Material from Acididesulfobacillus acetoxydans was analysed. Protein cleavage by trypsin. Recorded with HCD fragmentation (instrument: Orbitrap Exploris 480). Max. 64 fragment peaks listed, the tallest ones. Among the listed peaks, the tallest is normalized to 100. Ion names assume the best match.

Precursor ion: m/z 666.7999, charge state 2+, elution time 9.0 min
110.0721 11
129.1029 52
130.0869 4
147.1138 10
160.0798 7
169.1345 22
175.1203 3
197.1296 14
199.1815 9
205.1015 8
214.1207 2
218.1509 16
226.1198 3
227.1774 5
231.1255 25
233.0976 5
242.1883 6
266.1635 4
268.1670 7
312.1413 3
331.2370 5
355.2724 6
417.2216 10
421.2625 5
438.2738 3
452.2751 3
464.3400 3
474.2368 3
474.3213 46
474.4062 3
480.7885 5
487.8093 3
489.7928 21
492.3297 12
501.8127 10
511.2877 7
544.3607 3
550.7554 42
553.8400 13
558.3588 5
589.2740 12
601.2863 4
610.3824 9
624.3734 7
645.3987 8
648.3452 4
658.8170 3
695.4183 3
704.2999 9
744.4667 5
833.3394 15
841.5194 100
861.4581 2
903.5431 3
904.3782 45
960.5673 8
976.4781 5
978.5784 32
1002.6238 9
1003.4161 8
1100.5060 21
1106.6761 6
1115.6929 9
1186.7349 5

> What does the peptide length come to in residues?
Number of residues: 14.

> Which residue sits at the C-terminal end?
It is arginine (R).

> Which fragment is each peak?
y10	904.38
y12²⁺	550.76
y12	1100.51
y9	833.34
y7	589.27
y5	417.22
y8	704.30
a2	205.10
int PVA	268.17
b2	233.10
y13²⁺	601.29
y1	175.12
b3-H2O	312.14

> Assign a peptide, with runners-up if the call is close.
MTPVAEDGDGAGGR, confident
Another precursor seems to contribute: ILKHPVSQVIAK, 2+, precursor 666.93. Ions: y1 147.11, y2 218.15, b2 227.18, y3 331.24, b3 355.27, b4 492.33, y6 645.40, y7 744.47, y8 841.52, b8 903.54, y9 978.58, y10 1106.68, b11 1186.73